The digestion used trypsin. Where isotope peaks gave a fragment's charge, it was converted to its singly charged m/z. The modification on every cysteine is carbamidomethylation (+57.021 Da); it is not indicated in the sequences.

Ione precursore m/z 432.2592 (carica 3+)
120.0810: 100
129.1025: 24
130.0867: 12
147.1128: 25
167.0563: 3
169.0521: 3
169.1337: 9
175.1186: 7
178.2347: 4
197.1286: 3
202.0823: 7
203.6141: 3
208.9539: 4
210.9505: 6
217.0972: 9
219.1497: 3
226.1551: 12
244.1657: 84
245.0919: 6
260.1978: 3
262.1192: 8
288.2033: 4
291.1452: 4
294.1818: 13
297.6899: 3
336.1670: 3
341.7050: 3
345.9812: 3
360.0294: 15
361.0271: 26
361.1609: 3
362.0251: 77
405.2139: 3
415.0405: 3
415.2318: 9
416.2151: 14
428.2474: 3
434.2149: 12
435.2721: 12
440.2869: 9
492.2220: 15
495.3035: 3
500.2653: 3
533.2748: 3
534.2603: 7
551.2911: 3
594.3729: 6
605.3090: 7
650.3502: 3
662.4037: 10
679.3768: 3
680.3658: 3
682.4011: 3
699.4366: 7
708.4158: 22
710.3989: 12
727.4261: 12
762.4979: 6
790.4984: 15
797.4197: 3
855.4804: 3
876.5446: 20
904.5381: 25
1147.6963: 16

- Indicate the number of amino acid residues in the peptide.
  Its length is 11 residues.

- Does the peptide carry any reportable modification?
  No modification to report.

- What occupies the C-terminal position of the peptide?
  Lysine [K].

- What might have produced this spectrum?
  #1 FNVRPIQPVPK	confident

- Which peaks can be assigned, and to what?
  120.08 (Imm-F), 129.10 (y1-H2O), 130.09 (y1-NH3), 147.11 (y1), 226.16 (y2-H2O), 244.17 (y2), 245.09 (b2-NH3), 262.12 (b2), 294.18 (int. PVP), 428.25 (b7++), 440.29 (y4), 495.30 (int. RPIQ), 500.27 (b4-NH3), 710.40 (b6-NH3), 727.43 (b6), 855.48 (b7), 1147.70 (y10)

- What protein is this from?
  Malic enzyme (LOC118281602, A0A9R0EB74, Spodoptera frugiperda), residues 616 to 626; it is shared, with other genes numbering 1.

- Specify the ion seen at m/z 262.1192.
  At m/z 262.1192: b2, corresponding to the first 2 residues (FN), charge 1+.

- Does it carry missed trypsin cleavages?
  None present.

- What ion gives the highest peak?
  The peak at m/z 120.0810 is Imm-F: the immonium ion of phenylalanine.